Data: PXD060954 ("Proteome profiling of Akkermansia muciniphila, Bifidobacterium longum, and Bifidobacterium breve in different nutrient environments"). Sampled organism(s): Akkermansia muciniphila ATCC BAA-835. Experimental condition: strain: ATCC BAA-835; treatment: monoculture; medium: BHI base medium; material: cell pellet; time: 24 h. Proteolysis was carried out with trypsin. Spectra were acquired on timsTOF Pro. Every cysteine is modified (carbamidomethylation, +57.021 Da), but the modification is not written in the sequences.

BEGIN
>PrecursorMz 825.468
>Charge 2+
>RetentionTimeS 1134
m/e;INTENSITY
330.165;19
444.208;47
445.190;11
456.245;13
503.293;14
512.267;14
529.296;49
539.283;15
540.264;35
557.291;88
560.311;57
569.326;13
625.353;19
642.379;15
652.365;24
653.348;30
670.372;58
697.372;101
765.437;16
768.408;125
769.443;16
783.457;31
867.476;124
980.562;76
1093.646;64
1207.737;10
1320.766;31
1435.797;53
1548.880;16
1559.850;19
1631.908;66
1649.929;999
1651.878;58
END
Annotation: [(503.293, "y4"), (560.311, "y5 +G"), (697.372, "y6 +H"), (768.408, "y7 +A"), (867.476, "y8 +V"), (980.562, "y9 +I"), (1093.646, "y10 +L"), (1320.766, "y12 +NI"), (1435.797, "y13 +D"), (1548.880, "y14 +L"), (330.165, "b3 +TLD"), (444.208, "b4 +N"), (557.291, "b5 +I"), (670.372, "b6 +L"), (783.457, "b7 +I"), (539.283, "b5-H2O"), (540.264, "b5-NH3"), (652.365, "b6-H2O"), (653.348, "b6-NH3"), (529.296, "a5"), (642.379, "a6"), (1649.929, "prec"), (456.245, "internal LDNI")]
Leading candidate: TLDNILIVAHGNTLR - 99%
Theoretical neutral mass: 1648.9261 Da
Intensity explained: 90%
Taxon: Akkermansia muciniphila